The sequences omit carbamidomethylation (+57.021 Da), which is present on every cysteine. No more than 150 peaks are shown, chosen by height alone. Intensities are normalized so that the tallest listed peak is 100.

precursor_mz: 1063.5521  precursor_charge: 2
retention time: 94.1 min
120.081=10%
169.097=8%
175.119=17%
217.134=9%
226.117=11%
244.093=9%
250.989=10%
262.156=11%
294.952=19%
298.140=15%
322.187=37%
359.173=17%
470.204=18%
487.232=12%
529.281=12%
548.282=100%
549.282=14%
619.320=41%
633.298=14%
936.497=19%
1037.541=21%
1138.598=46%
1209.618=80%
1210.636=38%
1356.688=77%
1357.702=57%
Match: AVAGPFNLFATTGFLAPEFR
Match confidence: good
Mods: none | Molecular formula: C102H148N24O26 | Error: -4.7 ppm | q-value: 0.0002 | Taxon: Mycobacterium tuberculosis | Order not shown by the fragments: A1-L8, G13-L15, P17-E18
Fragment matches: 120.08 is F immonium, 169.10 is AP internal, 175.12 is y1, 226.12 is AGP internal, 298.14 is APE internal, 322.19 is y2, 359.17 is PFN internal, 548.28 is y4, 549.28 is y4+i, 619.32 is y5, 936.50 is y8, 1037.54 is y9, 1138.60 is y10, 1209.62 is y11, 1210.64 is y11+i, 1356.69 is y12, 1357.70 is y12+i

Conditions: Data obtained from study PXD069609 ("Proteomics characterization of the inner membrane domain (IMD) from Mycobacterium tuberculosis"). Sample source (organism): Mycobacterium tuberculosis TBR27. The sample: material: inner membrane domain fraction; medium: Middlebrook 7H9 with OADC. Proteins were subjected to digestion with trypsin. Instrument used: Q Exactive.